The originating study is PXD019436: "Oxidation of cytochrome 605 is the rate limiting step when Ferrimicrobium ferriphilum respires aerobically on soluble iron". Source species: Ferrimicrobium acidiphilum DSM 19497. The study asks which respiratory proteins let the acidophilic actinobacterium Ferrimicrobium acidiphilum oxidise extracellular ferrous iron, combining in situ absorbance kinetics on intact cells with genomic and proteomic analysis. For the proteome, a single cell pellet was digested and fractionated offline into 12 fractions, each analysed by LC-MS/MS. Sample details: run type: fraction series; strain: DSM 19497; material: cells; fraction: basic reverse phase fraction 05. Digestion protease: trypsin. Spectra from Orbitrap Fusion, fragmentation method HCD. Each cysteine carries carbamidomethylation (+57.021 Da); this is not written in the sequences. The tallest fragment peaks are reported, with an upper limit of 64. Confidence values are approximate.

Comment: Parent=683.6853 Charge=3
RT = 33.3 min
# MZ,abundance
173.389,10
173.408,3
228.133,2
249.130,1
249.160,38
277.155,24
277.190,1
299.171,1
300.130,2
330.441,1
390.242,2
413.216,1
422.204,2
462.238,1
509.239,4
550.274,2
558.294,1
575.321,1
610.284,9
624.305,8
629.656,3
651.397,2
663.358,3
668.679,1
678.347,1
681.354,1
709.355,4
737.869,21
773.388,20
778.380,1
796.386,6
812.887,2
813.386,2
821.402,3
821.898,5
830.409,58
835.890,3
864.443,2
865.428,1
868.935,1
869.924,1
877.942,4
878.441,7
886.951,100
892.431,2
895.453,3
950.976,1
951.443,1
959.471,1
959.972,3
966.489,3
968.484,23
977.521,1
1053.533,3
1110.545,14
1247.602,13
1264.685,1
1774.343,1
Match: LYINAGGIHGSGLSVTSGW[Dioxidation]K
Probability: 0.90
PTMs: dioxidation on W19
Theoretical neutral mass: 2048.0327 Da
Precursor mass error: +0.7 ppm
Matched intensity: 87%
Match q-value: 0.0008
Residues whose order the peaks leave open: G6-I8, G10-S11, G12-L13, G18-K20
Fragment ions: [(228.133, "internal IN"), (249.160, "a2"), (277.155, "b2"), (299.171, "internal INA"), (300.130, "internal NAGG"), (390.242, "b3"), (422.204, "y3"), (462.238, "internal YINA"), (509.239, "y4"), (558.294, "b5-NH3"), (575.321, "b5"), (610.284, "y5"), (624.305, "y12^2"), (709.355, "y6"), (737.869, "y15^2"), (773.388, "y16^2"), (778.380, "y7-H2O"), (796.386, "y7"), (821.402, "y17-H2O^2"), (821.898, "y17-NH3^2"), (830.409, "y17^2"), (877.942, "y18-H2O^2"), (878.441, "y18-NH3^2"), (886.951, "y18^2"), (959.471, "y19-H2O^2"), (959.972, "y19-NH3^2"), (966.489, "y9"), (968.484, "y19^2"), (1110.545, "y11"), (1247.602, "y12")]